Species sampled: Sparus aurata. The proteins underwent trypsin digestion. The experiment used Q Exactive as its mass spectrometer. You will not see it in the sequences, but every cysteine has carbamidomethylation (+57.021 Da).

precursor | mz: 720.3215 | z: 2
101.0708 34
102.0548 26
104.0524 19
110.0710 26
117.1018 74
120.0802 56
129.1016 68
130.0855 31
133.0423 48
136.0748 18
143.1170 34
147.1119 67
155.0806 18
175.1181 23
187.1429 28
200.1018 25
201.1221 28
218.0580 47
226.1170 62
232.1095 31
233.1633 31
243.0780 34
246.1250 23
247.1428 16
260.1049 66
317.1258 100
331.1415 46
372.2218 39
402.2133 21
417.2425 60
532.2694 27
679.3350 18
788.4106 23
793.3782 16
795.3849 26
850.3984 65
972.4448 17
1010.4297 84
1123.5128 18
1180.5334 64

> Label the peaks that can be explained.
y1 +K 147.1119
y4 +GNV 417.2425
y5 +N[Deamidated] 532.2694
y6 +F 679.3350
y7 +N 793.3782
y8 +G 850.3984
y9 +C 1010.4297
y10 +L 1123.5128
y11 +G 1180.5334
b2 +VC 260.1049
b3 +G 317.1258
y1-H2O 129.1016
y1-NH3 130.0855
a2 232.1095
internal CG 218.0580
internal CGL 331.1415
immonium F 120.0802
immonium C(cam) 133.0423

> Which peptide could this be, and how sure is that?
  VCGLCGNFN[Deamidated]GNVK (99%)

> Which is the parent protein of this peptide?
VWFD domain-containing protein (A0A671WTC0), residues 951 to 963.

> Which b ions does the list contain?
b2 and b3.

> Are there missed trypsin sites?
None were missed.